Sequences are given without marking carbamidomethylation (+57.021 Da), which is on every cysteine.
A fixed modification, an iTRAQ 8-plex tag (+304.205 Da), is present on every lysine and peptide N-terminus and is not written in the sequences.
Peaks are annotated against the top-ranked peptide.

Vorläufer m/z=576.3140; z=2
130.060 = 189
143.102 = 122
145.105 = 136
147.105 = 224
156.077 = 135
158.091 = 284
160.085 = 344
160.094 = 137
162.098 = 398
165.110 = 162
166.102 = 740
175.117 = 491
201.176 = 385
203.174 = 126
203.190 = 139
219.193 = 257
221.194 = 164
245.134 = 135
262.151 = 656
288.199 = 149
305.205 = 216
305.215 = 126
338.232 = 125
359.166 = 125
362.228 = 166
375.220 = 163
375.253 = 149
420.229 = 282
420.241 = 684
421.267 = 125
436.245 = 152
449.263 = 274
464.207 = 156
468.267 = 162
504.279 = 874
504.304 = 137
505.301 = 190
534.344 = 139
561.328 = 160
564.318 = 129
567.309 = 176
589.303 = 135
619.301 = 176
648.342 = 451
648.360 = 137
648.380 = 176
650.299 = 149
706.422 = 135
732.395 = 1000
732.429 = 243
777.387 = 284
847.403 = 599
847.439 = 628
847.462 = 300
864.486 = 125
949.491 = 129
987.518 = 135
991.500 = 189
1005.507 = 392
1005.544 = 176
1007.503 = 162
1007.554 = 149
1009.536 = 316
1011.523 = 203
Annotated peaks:
  175.117 y(1) +R
  262.151 y(2) +S
  504.279 y(4) +EL
  619.301 y(5) +D
  732.395 y(6) +L
  420.241 b(1) +D
  648.342 b(3) +LD
  777.387 b(4) +E
  158.091 y(1)-NH3
  567.309 p-H2O^2
  305.215 tag ion
Likeliest peptide: DLDELSR - 0.95
Elemental formula: C41[13C]7H82N13[15N]O18 | Calculated monoisotopic mass: 1150.6137 Da | Explained intensity: 32% | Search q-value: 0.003 | Protein match: Matrin 3 (MATR3, A0ABI7ZM62)

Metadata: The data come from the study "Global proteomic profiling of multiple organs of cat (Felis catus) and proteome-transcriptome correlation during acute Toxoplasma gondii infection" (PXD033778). In terms of species, the sample is from Felis catus. Digestion was done with trypsin. Instrument = TripleTOF 5600.